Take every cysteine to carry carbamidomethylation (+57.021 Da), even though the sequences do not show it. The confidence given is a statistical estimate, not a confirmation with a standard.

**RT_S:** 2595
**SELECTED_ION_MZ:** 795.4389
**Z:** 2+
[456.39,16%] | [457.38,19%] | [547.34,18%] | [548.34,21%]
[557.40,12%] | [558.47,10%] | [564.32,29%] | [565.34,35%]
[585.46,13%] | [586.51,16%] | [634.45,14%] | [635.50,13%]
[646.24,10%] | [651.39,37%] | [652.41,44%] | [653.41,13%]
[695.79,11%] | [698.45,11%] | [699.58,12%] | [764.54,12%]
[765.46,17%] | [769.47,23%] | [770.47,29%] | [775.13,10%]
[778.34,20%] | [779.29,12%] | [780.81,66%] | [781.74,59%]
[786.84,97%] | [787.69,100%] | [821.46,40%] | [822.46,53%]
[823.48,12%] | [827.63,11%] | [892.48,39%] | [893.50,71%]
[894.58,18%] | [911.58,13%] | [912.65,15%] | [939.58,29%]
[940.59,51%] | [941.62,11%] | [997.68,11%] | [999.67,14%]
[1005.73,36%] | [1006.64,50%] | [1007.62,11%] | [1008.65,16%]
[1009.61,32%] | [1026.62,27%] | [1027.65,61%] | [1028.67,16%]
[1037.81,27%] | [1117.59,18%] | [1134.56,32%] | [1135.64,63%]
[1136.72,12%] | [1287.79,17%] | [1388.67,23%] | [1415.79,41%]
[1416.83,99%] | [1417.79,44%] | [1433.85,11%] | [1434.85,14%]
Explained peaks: 786.84 prec-H2O^2, 1415.79 b13, 821.46 y7, 892.48 y8, 651.39 y5, 1005.73 y9, 1134.56 y10, 1009.61 b10-NH3, 564.32 y4, 939.58 b9, 1026.62 b10, 769.47 b7, 1117.59 y10-NH3, 456.39 b4, 1008.65 b10-H2O, 585.46 b5, 911.58 a9, 557.40 a5, 764.54 y6, 698.45 b6
Top hit: SLVREIAGLSPYER
Confidence in the match: 0.99
Modified residues: none
Calculated monoisotopic mass: 1588.8573 Da
Precursor error: +3.7 ppm
Bond coverage: 8 of 13
Stretches of unproven order: S1-R4, P11-E13

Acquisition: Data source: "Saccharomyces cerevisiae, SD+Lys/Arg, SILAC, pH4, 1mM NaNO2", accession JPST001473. Source species: Saccharomyces cerevisiae. The study asks how nitrite-derived reactive nitrogen species impair yeast ethanol fermentation, focusing on tyrosine nitration of pyruvate decarboxylase Pdc1. For proteomics, a SILAC design was used: light-labelled untreated cells and heavy-labelled cells treated with 1 mM acidified nitrite for 1 h were mixed, separated by SDS-PAGE, and the gel slices were digested and analysed to find nitrated or aminotyrosine peptides. Sample conditions: material: whole cells; medium: SD medium pH 4.0 with arginine and lysine; time: 1 h; extract: SDS-PAGE gel slice, trypsin digest; silac mix: light untreated control and heavy 1 mM NaNO2. enzyme=trypsin. The peptide ions were fragmented by CID; the mass spectrometer was LTQ Orbitrap. Fragments were measured at unit resolution, so match them within 0.5 m/z.